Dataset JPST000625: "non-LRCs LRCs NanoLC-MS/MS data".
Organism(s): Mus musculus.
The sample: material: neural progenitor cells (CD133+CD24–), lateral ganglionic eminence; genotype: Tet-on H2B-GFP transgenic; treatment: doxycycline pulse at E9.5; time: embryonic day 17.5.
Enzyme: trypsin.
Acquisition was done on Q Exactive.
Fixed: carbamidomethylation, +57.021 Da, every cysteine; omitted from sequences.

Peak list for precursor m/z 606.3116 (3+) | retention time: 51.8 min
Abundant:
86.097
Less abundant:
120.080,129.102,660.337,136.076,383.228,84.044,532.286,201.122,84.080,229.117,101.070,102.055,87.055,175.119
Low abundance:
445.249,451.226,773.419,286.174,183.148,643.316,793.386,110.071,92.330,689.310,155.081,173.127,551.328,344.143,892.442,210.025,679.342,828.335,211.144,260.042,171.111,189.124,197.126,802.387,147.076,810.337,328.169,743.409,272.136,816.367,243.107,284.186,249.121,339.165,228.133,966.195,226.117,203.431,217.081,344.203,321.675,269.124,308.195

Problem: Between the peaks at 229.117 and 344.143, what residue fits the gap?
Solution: The step is 115.026; aspartate (D) has residue mass 115.027 and matches it.

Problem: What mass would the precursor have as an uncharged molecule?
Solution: 1815.913 Da [(m/z − 1.00728) × 3].

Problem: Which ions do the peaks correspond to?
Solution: 175.12 y1 +R, 445.25 y4 +GVN, 532.29 y5 +S, 660.34 y6 +Q, 773.42 y7 +L, 229.12 b2 +VE, 344.14 b3 +D, 689.31 b6 +PTF, 802.39 b7 +L, 272.14 y2-NH3, 643.32 y6-NH3, 201.12 a2, 228.13 internal LN, 243.11 internal NQ, 249.12 internal TF, 84.04 imm E-H2O, 86.10 imm L/I, 87.06 imm N, 101.07 imm Q, 102.06 imm E, 120.08 imm F

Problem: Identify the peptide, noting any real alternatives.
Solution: {"VEDPTFLNQLQSGVNR": "99%"}

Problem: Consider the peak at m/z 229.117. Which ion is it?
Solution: What appears at m/z 229.117 is b2, namely the first 2 residues (VE), charge 1+.